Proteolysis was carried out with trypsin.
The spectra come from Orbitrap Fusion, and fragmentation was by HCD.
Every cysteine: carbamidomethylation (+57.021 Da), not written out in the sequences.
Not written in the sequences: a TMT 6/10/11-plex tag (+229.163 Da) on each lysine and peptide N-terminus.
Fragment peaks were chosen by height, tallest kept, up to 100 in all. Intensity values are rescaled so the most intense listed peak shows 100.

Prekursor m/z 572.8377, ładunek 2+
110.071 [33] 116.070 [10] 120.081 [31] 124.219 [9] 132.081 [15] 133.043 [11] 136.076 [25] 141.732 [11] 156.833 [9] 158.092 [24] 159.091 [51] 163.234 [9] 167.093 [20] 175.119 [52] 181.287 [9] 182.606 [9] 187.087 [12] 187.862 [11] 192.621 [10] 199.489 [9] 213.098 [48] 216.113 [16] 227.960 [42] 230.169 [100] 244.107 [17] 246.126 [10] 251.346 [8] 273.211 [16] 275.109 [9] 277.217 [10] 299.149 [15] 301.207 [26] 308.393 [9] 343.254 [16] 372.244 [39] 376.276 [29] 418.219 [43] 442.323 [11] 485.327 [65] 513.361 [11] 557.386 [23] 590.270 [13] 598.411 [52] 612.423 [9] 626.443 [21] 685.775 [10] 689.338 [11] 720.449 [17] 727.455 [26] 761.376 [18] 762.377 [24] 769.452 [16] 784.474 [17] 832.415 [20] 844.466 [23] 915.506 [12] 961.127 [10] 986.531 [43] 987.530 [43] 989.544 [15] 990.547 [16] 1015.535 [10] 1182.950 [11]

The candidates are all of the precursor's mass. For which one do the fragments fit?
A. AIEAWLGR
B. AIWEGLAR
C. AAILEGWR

The peptide is AAILEGWR (C).

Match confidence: confident
Ions assigned:
175.119	y1 +R
418.219	y3 +GW
844.466	y7
301.207	b1 +A
372.244	b2 +A
485.327	b3 +I
598.411	b4 +L
727.455	b5 +E
784.474	b6 +G
158.092	y1-NH3
273.211	a1
159.091	imm W
230.169	intact tag